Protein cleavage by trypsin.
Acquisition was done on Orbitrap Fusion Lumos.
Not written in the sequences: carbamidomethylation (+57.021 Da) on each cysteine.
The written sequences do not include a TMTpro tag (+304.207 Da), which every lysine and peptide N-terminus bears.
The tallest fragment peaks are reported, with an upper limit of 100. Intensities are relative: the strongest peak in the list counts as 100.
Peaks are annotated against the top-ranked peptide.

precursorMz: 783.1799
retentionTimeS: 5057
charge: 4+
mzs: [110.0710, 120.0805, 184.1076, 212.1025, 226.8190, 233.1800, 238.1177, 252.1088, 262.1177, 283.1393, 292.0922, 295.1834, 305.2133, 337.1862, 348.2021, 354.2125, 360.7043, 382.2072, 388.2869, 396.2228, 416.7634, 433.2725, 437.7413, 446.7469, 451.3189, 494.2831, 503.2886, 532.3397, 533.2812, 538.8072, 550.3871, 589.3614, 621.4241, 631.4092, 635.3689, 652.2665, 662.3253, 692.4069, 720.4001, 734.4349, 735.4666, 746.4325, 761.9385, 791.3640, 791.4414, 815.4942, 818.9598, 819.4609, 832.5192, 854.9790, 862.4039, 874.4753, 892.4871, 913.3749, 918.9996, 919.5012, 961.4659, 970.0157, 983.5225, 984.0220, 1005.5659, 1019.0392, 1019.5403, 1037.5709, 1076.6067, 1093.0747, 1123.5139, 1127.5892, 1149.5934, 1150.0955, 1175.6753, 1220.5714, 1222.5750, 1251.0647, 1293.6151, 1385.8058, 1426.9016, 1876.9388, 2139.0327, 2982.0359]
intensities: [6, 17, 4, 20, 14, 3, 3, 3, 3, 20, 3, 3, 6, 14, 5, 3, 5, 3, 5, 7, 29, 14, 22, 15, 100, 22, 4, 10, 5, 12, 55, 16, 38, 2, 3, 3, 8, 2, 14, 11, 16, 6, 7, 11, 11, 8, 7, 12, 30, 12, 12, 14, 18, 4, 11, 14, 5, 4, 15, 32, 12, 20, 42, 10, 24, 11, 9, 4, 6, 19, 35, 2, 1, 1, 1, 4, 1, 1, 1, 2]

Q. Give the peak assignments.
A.
  451.3189 y1
  550.3871 y2
  1019.5403 b17²⁺ iso1
  621.4241 y3
  1175.6753 b9
  984.0220 b16²⁺ iso1
  832.5192 y5
  416.7634 y5²⁺
  1076.6067 b8
  283.1393 PNA internal
  212.1025 NP internal
  1019.0392 b17²⁺
  892.4871 b6
  120.0805 F immonium
  589.3614 b3
  735.4666 y4
  983.5225 b16²⁺
  919.5012 b15²⁺ iso1
  874.4753 b6-H2O
  433.2725 b1
  720.4001 b4
  538.8072 y7-NH3²⁺
  819.4609 b13²⁺ iso1
  1005.5659 b7
  918.9996 b15²⁺
  791.4414 b5
  532.3397 b2
  662.3253 PIHNAE internal
  815.4942 y5-NH3
  818.9598 b13²⁺
  761.9385 b12²⁺
  110.0710 H immonium
  305.2133 whole tag
  1149.5934 b19²⁺
  533.2812 PIHNA internal
  348.2021 PIH internal
  184.1076 NP-CO internal
  1385.8058 b11
  262.1177 FN internal
  382.2072 PNAV internal
  252.1088 HN internal
  692.4069 a4

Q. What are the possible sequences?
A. QVGMATLAVPIHNAEEAFNPNAVK
Confidence: firm, 99%